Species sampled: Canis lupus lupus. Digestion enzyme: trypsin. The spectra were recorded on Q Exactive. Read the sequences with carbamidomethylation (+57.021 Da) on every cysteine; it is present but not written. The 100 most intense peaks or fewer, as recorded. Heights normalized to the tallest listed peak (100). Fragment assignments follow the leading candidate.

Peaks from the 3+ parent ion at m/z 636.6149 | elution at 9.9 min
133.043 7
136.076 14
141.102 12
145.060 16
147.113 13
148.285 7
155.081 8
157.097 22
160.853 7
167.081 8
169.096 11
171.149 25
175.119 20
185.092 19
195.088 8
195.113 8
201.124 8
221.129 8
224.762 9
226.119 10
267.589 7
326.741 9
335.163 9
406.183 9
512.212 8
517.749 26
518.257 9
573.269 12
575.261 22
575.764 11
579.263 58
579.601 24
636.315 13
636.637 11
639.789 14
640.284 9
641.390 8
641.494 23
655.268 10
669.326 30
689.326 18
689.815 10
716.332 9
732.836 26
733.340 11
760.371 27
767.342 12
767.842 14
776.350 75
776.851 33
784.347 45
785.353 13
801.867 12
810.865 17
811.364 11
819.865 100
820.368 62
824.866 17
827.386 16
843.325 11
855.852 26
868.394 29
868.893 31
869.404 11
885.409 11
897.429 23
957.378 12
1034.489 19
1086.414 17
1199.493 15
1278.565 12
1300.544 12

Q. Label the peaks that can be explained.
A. y1 +R = 175.12; y5 = 669.33; y5^2 = 335.16; y6 +D = 784.35; y7 +I = 897.43; y8 +H = 1034.49; y8^2 = 517.75; y9^2 +D = 575.26; y10 +E = 1278.57; y10^2 = 639.79; y11^2 +V = 689.33; y12^2 +S = 732.84; y13^2 +S = 776.35; y14^2 +S = 819.87; y15^2 +P = 868.39; y15^3 = 579.26; y13-H2O^2 = 767.34; y13-NH3^2 = 767.84; y14-H2O^2 = 810.87; a2 = 145.06; PS-CO internal = 157.10; PS-H2O internal = 167.08; PS internal = 185.09; HG internal = 195.09; imm(Y) = 136.08; y9^2 iso1 = 575.76; y15^3 iso1 = 579.60; y12^2 iso1 = 733.34; y13^2 iso1 = 776.85; y6 iso1 = 785.35; y14-H2O^2 iso1 = 811.36; y14^2 iso1 = 820.37; y15^2 iso1 = 868.89

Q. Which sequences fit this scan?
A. GDPSSSVEDHIDYHGHR - 0.99